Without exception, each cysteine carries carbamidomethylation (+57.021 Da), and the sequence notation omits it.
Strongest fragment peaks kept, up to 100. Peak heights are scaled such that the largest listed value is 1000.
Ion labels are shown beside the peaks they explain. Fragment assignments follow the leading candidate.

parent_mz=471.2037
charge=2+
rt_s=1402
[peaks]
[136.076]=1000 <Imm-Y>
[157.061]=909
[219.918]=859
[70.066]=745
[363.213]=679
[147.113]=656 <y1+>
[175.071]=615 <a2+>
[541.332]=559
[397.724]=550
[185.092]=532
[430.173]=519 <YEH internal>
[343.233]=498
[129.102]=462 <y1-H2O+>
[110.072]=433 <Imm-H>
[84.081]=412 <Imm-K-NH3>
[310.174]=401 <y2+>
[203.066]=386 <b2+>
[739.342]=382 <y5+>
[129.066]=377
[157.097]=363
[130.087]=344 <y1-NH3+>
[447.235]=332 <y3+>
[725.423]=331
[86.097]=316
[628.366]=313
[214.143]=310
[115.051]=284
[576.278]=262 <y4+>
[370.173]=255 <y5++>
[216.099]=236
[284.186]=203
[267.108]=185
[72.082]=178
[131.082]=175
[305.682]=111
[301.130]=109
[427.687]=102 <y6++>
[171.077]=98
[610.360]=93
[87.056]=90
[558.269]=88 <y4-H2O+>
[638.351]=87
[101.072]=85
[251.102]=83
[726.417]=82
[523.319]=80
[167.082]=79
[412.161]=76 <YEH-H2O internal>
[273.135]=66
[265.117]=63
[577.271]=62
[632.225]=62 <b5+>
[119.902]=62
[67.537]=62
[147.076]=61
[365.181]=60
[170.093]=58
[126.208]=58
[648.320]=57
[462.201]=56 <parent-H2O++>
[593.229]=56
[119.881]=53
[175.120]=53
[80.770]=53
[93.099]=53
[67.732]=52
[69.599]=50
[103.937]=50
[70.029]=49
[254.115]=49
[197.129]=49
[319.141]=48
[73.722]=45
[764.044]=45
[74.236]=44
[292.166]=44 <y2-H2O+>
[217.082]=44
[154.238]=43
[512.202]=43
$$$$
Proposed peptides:
1) SDYEHYK, probability 99%
PTMs: none | Chemical formula: C42H56N10O15 | Calculated monoisotopic mass: 940.3927 Da | Precursor mass error: +0.2 ppm | Matched intensity: 38% | Backbone bonds with an ion: 6 of 6 | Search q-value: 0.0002 | Protein match: Cuticular protein 50Ca (Cpr50Ca, Q7JZ94) | Protein positions: 373-379 | Observed mass: 940.393 Da | Order not shown by the fragments: none
Further peaks fit a co-eluting peptide: AGSPSPTPVK/2 at m/z 470.76, with 129.066: b2+; 216.099: b3+; 343.233: y3+; 541.332: y5+; 628.366: y6+; 725.423: y7+

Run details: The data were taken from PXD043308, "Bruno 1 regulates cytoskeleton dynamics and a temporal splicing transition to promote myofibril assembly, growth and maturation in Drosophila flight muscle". The biological source of the sample is Drosophila melanogaster. Experimental condition: material: flight muscle. Digested with trypsin. Mass spectrometer Q Exactive HF, fragmentation HCD.